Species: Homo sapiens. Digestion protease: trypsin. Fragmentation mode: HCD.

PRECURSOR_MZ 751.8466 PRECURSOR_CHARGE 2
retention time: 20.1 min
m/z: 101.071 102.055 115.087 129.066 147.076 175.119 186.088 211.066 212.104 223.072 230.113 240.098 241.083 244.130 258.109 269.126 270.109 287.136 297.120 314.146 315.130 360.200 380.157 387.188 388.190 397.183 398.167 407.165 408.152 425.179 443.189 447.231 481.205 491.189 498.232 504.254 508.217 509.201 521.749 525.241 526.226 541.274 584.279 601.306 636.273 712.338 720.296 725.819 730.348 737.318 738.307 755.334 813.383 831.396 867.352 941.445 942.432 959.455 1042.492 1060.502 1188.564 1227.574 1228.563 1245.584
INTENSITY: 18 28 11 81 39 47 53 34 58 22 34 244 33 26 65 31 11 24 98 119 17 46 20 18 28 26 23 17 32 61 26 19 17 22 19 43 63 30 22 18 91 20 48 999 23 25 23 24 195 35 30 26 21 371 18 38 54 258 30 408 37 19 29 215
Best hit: EQGQTQTQ[Deamidated]PGSGQR
Confidence: near certain, 99%
PTMs: deamidation on Q8
Monoisotopic mass: 1501.6757 Da
Measured neutral mass: 1501.679 Da
Residues whose order the peaks leave open: E1-Q2, G12-Q13
Fragment matches: Q immonium = 101.071, a1 = 102.055, y1 = 175.119, QG internal = 186.088, a2 = 230.113, b2-H2O = 240.098, b2-NH3 = 241.083, b2 = 258.109, a3 = 287.136, b3-H2O = 297.120, QGQ internal = 314.146, b3 = 315.130, y3 = 360.200, b4-H2O = 425.179, b4 = 443.189, y4 = 447.231, y5 = 504.254, y10-H2O++ = 521.749, b5-H2O = 526.226, y6-NH3 = 584.279, y6 = 601.306, y7-H2O = 712.338, y7 = 730.348, b7-H2O = 755.334, y8-H2O = 813.383, y8 = 831.396, y9-H2O = 941.445, y9-NH3 = 942.432, y9 = 959.455, y10-H2O = 1042.492, y10 = 1060.502, y11 = 1188.564, y12-H2O = 1227.574, y12-NH3 = 1228.563, y12 = 1245.584